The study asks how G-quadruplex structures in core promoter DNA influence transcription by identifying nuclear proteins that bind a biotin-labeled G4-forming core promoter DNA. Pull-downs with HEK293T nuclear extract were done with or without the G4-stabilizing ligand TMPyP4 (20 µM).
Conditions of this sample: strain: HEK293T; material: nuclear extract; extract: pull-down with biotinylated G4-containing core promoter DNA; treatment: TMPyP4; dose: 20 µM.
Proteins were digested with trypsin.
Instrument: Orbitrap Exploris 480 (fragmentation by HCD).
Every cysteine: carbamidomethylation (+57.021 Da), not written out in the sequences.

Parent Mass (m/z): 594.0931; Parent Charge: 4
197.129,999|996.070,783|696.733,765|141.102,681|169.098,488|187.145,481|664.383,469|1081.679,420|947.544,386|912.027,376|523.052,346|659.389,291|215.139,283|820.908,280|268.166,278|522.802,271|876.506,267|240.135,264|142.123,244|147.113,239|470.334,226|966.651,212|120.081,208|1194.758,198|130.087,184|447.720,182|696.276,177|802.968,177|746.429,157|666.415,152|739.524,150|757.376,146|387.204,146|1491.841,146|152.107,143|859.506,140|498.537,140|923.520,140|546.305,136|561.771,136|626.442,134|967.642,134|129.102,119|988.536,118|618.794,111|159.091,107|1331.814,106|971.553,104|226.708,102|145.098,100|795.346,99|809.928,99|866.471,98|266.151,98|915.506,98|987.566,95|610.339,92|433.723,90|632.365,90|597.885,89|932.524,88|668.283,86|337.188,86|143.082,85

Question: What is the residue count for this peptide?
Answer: 21 residues.

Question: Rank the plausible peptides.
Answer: LTAPPAAFLCHLDNLLRPLLK
Match confidence: near certain

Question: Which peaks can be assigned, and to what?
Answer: 197.13 b2-H2O | 996.07 y17(2+) | 696.73 y18(3+) | 141.10 internal-AP-CO | 169.10 internal-AP | 187.15 y3(2+) | 664.38 y17(3+) | 1081.68 y9 | 947.54 y16(2+) | 912.03 y15(2+) | 523.05 y18(4+) iso1 | 215.14 b2 | 268.17 b3-H2O | 522.80 y18(4+) | 876.51 y14(2+) | 240.14 internal-PAA | 147.11 y1 | 470.33 y4 | 966.65 y8 | 120.08 Imm-F | 1194.76 y10 | 130.09 y1-NH3 | 802.97 y13(2+) | 746.43 y12(2+) | 666.42 y11(2+) | 739.52 y6 | 387.20 internal-PAAF | 1491.84 y12 | 626.44 y5 | 129.10 y1-H2O | 1331.81 y11 | 266.15 internal-APP | 987.57 y17-NH3(2+) | 597.89 y10(2+) | 337.19 internal-APPA | 143.08 internal-AA